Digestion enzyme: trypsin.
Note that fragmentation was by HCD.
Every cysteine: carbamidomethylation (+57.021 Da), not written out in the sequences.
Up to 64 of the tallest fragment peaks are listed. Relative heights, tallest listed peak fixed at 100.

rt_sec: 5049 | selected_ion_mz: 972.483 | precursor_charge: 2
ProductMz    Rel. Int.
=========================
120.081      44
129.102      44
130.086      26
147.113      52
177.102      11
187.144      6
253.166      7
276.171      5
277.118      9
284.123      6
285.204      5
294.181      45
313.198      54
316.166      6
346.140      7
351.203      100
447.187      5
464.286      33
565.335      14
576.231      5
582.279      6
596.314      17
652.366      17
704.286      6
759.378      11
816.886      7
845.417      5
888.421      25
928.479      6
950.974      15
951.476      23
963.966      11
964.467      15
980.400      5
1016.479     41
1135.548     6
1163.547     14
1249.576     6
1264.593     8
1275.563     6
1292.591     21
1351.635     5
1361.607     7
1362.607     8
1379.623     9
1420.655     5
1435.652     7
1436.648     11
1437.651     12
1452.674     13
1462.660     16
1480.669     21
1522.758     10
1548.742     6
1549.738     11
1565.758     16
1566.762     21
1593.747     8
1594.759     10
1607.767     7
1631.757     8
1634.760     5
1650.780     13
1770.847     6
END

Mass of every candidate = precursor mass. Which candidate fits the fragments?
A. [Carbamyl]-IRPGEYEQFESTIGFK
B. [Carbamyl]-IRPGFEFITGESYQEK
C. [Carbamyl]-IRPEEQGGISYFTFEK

A
b and y ion matches: 20 for A, 3 for B and 3 for C.

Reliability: 99%
Peak assignments: immonium F at 120.081, a1 at 129.102, y1-NH3 at 130.086, y1 at 147.113, y2-H2O at 276.171, internal FE at 277.118, internal PGE at 284.123, a2 at 285.204, y2 at 294.181, b2 at 313.198, y3 at 351.203, internal PGEY at 447.187, y4 at 464.286, y5 at 565.335, internal PGEYE at 576.231, b9++ at 582.279, b5 at 596.314, y6 at 652.366, internal PGEYEQ at 704.286, b6 at 759.378, b14-H2O++ at 816.886, b7 at 888.421, y8 at 928.479, p-NH3++ at 963.966, p-NH3++ iso1 at 964.467, b8 at 1016.479, a9 at 1135.548, b9 at 1163.547, a10 at 1264.593, b10-NH3 at 1275.563, b10 at 1292.591, a11 at 1351.635, b11-H2O at 1361.607, b11-NH3 at 1362.607, b11 at 1379.623, a12 at 1452.674, b12-H2O at 1462.660, b12 at 1480.669, a13 at 1565.758, a13 iso1 at 1566.762, b13 at 1593.747, b13 iso1 at 1594.759, y14 at 1631.757, b14 at 1650.780, y15-NH3 at 1770.847